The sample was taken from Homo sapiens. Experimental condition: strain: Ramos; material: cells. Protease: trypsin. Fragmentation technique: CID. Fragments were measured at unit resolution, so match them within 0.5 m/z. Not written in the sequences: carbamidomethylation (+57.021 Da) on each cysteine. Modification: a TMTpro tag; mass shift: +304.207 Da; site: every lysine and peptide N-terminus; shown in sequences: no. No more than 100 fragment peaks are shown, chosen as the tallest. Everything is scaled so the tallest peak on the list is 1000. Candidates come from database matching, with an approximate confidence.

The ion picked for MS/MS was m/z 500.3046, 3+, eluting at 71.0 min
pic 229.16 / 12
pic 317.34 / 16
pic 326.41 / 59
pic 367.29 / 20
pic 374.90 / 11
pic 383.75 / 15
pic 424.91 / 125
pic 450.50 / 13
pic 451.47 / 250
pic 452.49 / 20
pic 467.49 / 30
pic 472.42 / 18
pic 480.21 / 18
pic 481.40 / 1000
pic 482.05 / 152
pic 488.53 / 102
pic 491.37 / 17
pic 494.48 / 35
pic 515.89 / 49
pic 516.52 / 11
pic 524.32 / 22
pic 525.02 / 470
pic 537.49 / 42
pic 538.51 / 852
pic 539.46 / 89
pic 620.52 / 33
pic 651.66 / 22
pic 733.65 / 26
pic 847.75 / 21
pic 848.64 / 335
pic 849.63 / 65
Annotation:
y1: 451.47
y2: 538.51
y3: 651.66
y3^2: 326.41
b3: 620.52
b4: 733.65
b5: 848.64
b5^2: 424.91
b6^2: 481.40
b7^2: 525.02
b7-H2O^2: 515.89
parent-H2O^3: 494.48
y1+i: 452.49
y2+i: 539.46
b5+i: 849.63
Assignment: SLDLDISK
Assignment confidence: 0.99
Modified residues: only the fixed ones
Molecular formula: C54[13C]14H117N11[15N]4O21
Intensity explained: 87%
Bond coverage: 5 of 7
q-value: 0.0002
Source protein: 3-ketoacyl-CoA thiolase, mitochondrial (ACAA2, P42765)
Protein positions: 333-340
Organism: Homo sapiens
Observed mass: 1497.892 Da
Order taken from the database: S1-D3